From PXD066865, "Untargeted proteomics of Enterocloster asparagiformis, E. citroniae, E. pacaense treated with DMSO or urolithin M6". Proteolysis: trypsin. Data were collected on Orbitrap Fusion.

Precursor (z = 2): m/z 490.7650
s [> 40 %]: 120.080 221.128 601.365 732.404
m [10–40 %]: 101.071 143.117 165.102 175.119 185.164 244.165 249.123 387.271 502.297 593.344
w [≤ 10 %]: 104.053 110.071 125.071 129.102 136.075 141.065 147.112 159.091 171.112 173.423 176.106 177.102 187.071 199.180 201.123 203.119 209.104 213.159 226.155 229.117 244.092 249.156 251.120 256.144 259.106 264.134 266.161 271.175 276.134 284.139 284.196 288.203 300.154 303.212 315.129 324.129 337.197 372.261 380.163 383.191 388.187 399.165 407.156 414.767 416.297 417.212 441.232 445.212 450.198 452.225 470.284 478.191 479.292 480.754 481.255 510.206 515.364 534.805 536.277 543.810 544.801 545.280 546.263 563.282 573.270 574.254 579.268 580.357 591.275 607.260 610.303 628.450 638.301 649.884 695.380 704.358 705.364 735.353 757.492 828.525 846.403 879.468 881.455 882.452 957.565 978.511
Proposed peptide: TFMVDVIR
Confidence: firm, 99%
PTMs: none
Precursor error: -0.7 ppm
Matched intensity: 53%
Bonds covered: 7 of 7
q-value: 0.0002
Precursor neutral mass: 979.515 Da
Fragment ions: 175.12 (y1); 288.20 (y2); 387.27 (y3); 502.30 (y4); 601.37 (y5); 732.40 (y6); 879.47 (y7); 249.12 (b2); 380.16 (b3); 271.18 (y2-NH3); 221.13 (a2); 185.16 (int(VI-CO)); 213.16 (int(VI)); 445.21 (int(MVDV)); 104.05 (imm M); 120.08 (imm F)
Likely interfering peptide: ADQYLIFQPWDAHKPK [z=4] - 147.11 (y1); 187.07 (b2); 244.17 (y2); 315.13 (b3); 372.26 (y3); 478.19 (b4); 580.36 (y5); 591.28 (b5); 695.38 (y6); 704.36 (b6); 881.46 (y7); 978.51 (y8)